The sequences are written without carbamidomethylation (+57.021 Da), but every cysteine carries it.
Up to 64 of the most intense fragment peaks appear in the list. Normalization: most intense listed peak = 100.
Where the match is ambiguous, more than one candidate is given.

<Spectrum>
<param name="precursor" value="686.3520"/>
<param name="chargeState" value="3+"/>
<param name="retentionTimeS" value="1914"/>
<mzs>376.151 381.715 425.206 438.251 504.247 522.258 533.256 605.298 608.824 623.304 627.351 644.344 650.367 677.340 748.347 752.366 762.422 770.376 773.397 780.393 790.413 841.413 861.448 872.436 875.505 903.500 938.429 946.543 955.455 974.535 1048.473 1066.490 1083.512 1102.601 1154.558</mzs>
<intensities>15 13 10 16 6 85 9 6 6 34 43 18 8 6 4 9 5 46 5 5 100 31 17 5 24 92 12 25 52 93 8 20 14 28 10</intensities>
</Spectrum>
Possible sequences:
  LLREDYLAQNAFTPYDK, 99%
Modified residues: none
Chemical formula: C94H141N23O29
Backbone bonds with an ion: 10 of 16
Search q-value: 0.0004
Measured neutral mass: 2056.034 Da
Order taken from the database: L1-D5, Y15-K17
Fragment matches:
m/z 790.413: b(6)
m/z 974.535: b(8)
m/z 903.500: b(7)
m/z 522.258: y(4)
m/z 955.455: y(8)
m/z 770.376: y(6)
m/z 627.351: b(5)
m/z 623.304: y(5)
m/z 841.413: y(7)
m/z 1102.601: b(9)
m/z 946.543: a(8)
m/z 875.505: a(7)
m/z 1066.490: y(9)-17
m/z 644.344: b(11)^2+
m/z 376.151: internal-PYD
m/z 1083.512: y(9)
m/z 938.429: y(8)-17
m/z 1154.558: y(10)
m/z 425.206: y(3)
m/z 752.366: y(6)-18
m/z 533.256: y(9)-18^2+
m/z 504.247: y(4)-18
m/z 605.298: y(5)-18
m/z 608.824: b(10)^2+
m/z 773.397: b(6)-17
m/z 762.422: a(6)

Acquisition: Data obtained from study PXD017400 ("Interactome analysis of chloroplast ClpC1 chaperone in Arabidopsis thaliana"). Species sampled: Arabidopsis thaliana. Experimental condition: material: rosette leaf, StrepTactin affinity eluate. Proteolysis: trypsin. The peptides were measured on Q Exactive.